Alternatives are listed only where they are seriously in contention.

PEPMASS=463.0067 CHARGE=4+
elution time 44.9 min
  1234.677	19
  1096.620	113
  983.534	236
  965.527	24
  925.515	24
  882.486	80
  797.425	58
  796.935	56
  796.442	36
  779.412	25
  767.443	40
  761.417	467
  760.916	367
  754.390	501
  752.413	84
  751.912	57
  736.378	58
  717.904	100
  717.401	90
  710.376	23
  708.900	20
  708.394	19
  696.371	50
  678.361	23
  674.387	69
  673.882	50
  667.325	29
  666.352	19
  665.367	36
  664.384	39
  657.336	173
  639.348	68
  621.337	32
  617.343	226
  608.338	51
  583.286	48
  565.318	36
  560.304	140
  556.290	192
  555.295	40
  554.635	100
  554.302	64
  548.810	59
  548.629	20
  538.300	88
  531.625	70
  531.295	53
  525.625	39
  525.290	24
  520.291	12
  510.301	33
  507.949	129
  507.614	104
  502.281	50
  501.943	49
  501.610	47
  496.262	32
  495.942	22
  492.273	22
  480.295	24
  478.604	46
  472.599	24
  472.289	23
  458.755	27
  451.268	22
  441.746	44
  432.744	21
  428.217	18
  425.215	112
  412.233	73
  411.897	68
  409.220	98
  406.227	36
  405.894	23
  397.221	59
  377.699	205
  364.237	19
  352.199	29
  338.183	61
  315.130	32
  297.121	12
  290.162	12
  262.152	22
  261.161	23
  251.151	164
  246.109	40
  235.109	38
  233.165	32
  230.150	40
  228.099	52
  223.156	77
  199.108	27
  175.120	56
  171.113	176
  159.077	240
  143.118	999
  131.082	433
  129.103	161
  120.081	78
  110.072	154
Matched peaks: 175.120 (y1+); 262.152 (y2+); 409.220 (y3+); 556.290 (y4+); 657.336 (y5+); 754.390 (y6+); 377.699 (y6++); 882.486 (y7+); 441.746 (y7++); 983.534 (y8+); 492.273 (y8++); 1096.620 (y9+); 548.810 (y9++); 617.343 (y10++); 411.897 (y10+++); 673.882 (y11++); 717.401 (y12++); 478.604 (y12+++); 760.916 (y13++); 507.614 (y13+++); 796.442 (y14++); 531.295 (y14+++); 560.304 (y15+++); 171.113 (b2+); 736.378 (y6-H2O+); 432.744 (y7-H2O++); 965.527 (y8-H2O+); 608.338 (y10-H2O++); 665.367 (y11-NH3++); 708.394 (y12-H2O++); 751.912 (y13-H2O++); 143.118 (a2+); 230.150 (a3+); 131.082 (internal SA-CO); 159.077 (internal SA); 199.108 (internal PT); 223.156 (internal LH-CO); 228.099 (internal SAS-H2O); 235.109 (internal FS); 246.109 (internal SAS); 251.151 (internal LH); 338.183 (internal SLH); 352.199 (internal HLT); 364.237 (internal LHL); 425.215 (internal SSLH); 451.268 (internal SLHL); 480.295 (internal HLTK); 110.072 (imm H); 120.081 (imm F); 412.233 (y10+++ iso1); 507.949 (y13+++ iso1); 531.625 (y14+++ iso1); 674.387 (y11++ iso1); 708.900 (y12-H2O++ iso1); 717.904 (y12++ iso1); 752.413 (y13-H2O++ iso1); 761.417 (y13++ iso1)
Plausible peptides:
#1 GISASSLHLTKPTFFSR - 99%
Chemical formula: C84H133N23O24; Calculated monoisotopic mass: 1847.9894 Da; Precursor mass error: +4.5 ppm; Bonds covered: 15 of 16; Source protein: 2-oxoglutarate and iron-dependent oxygenase domain-containing protein 3 (OGFOD3, Q6PK18); Location: 197-213; Taxon: Homo sapiens; Precursor neutral mass: 1847.998 Da; Residues whose order the peaks leave open: G1-I2

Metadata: The material is from Homo sapiens. Fragmentation method: HCD.